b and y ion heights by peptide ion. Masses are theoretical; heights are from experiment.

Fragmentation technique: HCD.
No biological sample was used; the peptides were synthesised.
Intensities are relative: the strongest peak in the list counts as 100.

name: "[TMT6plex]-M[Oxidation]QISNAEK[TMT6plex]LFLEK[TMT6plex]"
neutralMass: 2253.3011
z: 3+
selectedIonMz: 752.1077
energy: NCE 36
peak_list:
- [376.2757, 69, "y1"]
- [377.2056, 15, "b1"]
- [505.3183, 39, "y2"]
- [618.4024, 100, "y3"]
- [682.9313, 14, "y7(2+)"]
- [688.8840, 21, "b8(2+)"]
- [705.3802, 3, "b4"]
- [718.4499, 14, "y8(2+)"]
- [745.4261, 18, "b9(2+)"]
- [765.4708, 70, "y4"]
- [775.4713, 22, "y9(2+)"]
- [818.9874, 53, "y10(2+)"]
- [875.5294, 34, "y11(2+)"]
- [878.5549, 40, "y5"]
- [890.4603, 2, "b6"]
- [939.5587, 41, "y12(2+)"]
- [1235.8127, 5, "y6"]
- [1364.8553, 4, "y7"]
- [1636.9674, 5, "y10"]
- [1878.1101, 11, "y12"]
- [1879.0399, 11, "b12"]

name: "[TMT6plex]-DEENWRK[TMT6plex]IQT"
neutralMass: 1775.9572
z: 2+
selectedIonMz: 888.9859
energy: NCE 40
peak_list:
- [345.1971, 100, "b1"]
- [474.2397, 45, "b2"]
- [530.2565, 10, "b6(2+)"]
- [587.8483, 9, "y7(2+)"]
- [603.2823, 35, "b3"]
- [708.8854, 22, "b7(2+)"]
- [716.8909, 27, "y9(2+)"]
- [718.4661, 28, "y4"]
- [765.4275, 10, "b8(2+)"]
- [829.4567, 19, "b9(2+)"]
- [903.4046, 24, "b5"]
- [1059.5057, 29, "b6"]
- [1174.6895, 12, "y7"]
- [1432.7745, 17, "y9"]

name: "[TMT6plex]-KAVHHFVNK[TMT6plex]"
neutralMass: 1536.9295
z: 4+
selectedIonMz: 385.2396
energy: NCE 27
peak_list:
- [333.2184, 19, "b4(2+)"]
- [376.2757, 57, "y1"]
- [401.7479, 97, "b5(2+)"]
- [429.3023, 48, "b2"]
- [437.2608, 13, "y5(2+)"]
- [475.2821, 60, "b6(2+)"]
- [490.3187, 100, "y2"]
- [505.7903, 13, "y6(2+)"]
- [524.8163, 7, "b7(2+)"]
- [528.3707, 18, "b3"]
- [589.3871, 9, "y3"]
- [665.4296, 49, "b4"]
- [736.4555, 14, "y4"]
- [873.5144, 4, "y5"]

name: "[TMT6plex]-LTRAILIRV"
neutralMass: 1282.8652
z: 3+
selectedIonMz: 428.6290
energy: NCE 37
peak_list:
- [118.0863, 7, "y1"]
- [250.6814, 1, "y4(2+)"]
- [274.1874, 9, "y2"]
- [300.7052, 58, "b3(2+)"]
- [336.2237, 14, "b4(2+)"]
- [343.2543, 45, "b1"]
- [387.2714, 33, "y3"]
- [392.7657, 55, "b5(2+)"]
- [444.3019, 26, "b2"]
- [449.3078, 100, "b6(2+)"]
- [471.3164, 11, "y8(2+)"]
- [500.3555, 75, "y4"]
- [505.8498, 44, "b7(2+)"]
- [613.4396, 27, "y5"]
- [684.4767, 30, "y6"]
- [784.5242, 5, "b5"]
- [897.6083, 9, "b6"]

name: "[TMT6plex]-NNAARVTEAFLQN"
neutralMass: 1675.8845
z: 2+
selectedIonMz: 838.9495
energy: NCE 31
peak_list:
- [133.0608, 2, "y1"]
- [261.1194, 16, "y2"]
- [344.2131, 6, "b1"]
- [374.2034, 6, "y3"]
- [458.2561, 4, "b2"]
- [478.7774, 3, "b7(2+)"]
- [521.2719, 3, "y4"]
- [529.2932, 5, "b3"]
- [543.2987, 19, "b8(2+)"]
- [578.8173, 20, "b9(2+)"]
- [592.3090, 2, "y5"]
- [600.3303, 3, "b4"]
- [652.3514, 57, "b10(2+)"]
- [708.8935, 62, "b11(2+)"]
- [756.4314, 3, "b5"]
- [772.9228, 100, "b12(2+)"]
- [855.4998, 2, "b6"]
- [956.5475, 2, "b7"]
- [1085.5901, 4, "b8"]
- [1148.6058, 1, "y10"]
- [1156.6272, 5, "b9"]
- [1219.6429, 2, "y11"]
- [1303.6956, 7, "b10"]
- [1416.7797, 7, "b11"]

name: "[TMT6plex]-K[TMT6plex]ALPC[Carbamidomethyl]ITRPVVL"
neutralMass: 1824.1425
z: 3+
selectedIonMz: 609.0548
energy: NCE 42
peak_list:
- [132.1019, 5, "y1"]
- [231.1703, 12, "y2"]
- [294.2177, 56, "b1(2+)"]
- [329.7362, 100, "b2(2+)"]
- [330.2387, 26, "y3"]
- [386.2783, 66, "b3(2+)"]
- [427.2915, 7, "y4"]
- [434.8047, 4, "b4(2+)"]
- [514.8200, 50, "b5(2+)"]
- [571.3620, 27, "b6(2+)"]
- [583.3926, 3, "y5"]
- [587.4281, 28, "b1"]
- [621.8859, 10, "b7(2+)"]
- [658.4652, 18, "b2"]
- [684.4403, 12, "y6"]
- [771.5493, 13, "b3"]
- [797.5244, 10, "y7"]
- [957.5550, 15, "y8"]
- [1028.6327, 2, "b5"]
- [1054.6078, 51, "y9"]
- [1167.6918, 4, "y10"]
- [1238.7289, 9, "y11"]

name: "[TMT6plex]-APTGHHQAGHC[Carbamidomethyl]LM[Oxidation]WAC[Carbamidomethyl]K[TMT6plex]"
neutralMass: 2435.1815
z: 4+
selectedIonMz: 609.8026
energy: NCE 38
peak_list:
- [268.6568, 7, "y2(2+)"]
- [301.2073, 22, "b1"]
- [347.1977, 5, "b5(2+)"]
- [376.2757, 56, "y1"]
- [408.5459, 7, "b10(3+)"]
- [415.7272, 26, "b6(2+)"]
- [461.8894, 59, "b11(3+)"]
- [470.7328, 6, "y5(2+)"]
- [479.7564, 23, "b7(2+)"]
- [499.3078, 6, "b3"]
- [499.5841, 22, "b12(3+)"]
- [515.2750, 20, "b8(2+)"]
- [527.2748, 16, "y6(2+)"]
- [536.3064, 100, "y2"]
- [543.7858, 19, "b9(2+)"]
- [548.5959, 28, "b13(3+)"]
- [556.3292, 17, "b4"]
- [607.3435, 91, "y3"]
- [612.3152, 55, "b10(2+)"]
- [692.3305, 17, "b11(2+)"]
- [693.3881, 50, "b5"]
- [748.8726, 17, "b12(2+)"]
- [793.4228, 58, "y4"]
- [822.3903, 17, "b13(2+)"]
- [940.4582, 10, "y5"]

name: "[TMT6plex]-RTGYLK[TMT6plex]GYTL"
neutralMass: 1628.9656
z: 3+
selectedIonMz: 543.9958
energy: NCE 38
peak_list:
- [132.1019, 2, "y1"]
- [233.1496, 4, "y2"]
- [386.2713, 1, "b1"]
- [544.3405, 100, "b3"]
- [589.3765, 1, "b6(2+)"]
- [617.8873, 2, "b7(2+)"]

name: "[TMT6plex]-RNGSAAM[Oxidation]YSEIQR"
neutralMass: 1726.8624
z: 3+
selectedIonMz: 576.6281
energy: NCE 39
peak_list:
- [175.1190, 93, "y1"]
- [193.6393, 7, "b1(2+)"]
- [250.6608, 7, "b2(2+)"]
- [303.1775, 20, "y2"]
- [322.6875, 20, "b4(2+)"]
- [358.2061, 27, "b5(2+)"]
- [393.7246, 67, "b6(2+)"]
- [416.2616, 53, "y3"]
- [467.2423, 33, "b7(2+)"]
- [545.3042, 47, "y4"]
- [548.7740, 7, "b8(2+)"]
- [592.2900, 13, "b9(2+)"]
- [632.3362, 100, "y5"]
- [656.8113, 27, "b10(2+)"]
- [715.4048, 13, "b5"]
- [777.3826, 7, "b12(2+)"]
- [786.4420, 20, "b6"]
- [795.3995, 67, "y6"]

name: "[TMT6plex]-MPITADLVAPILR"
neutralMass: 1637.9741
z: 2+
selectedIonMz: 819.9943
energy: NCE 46
peak_list:
- [175.1190, 96, "y1"]
- [288.2030, 16, "y2"]
- [361.2107, 100, "b1"]
- [458.2635, 16, "b2"]
- [498.3398, 41, "y4"]
- [569.3770, 21, "y5"]
- [571.3475, 26, "b3"]
- [668.4454, 11, "y6"]
- [672.3952, 12, "b4"]
- [743.4323, 7, "b5"]
- [781.5294, 73, "y7"]
- [858.4592, 72, "b6"]
- [896.5564, 7, "y8"]
- [967.5935, 8, "y9"]
- [971.5433, 16, "b7"]
- [1068.6411, 10, "y10"]
- [1070.6117, 4, "b8"]
- [1141.6488, 2, "b9"]
- [1181.7252, 3, "y11"]
- [1278.7780, 15, "y12"]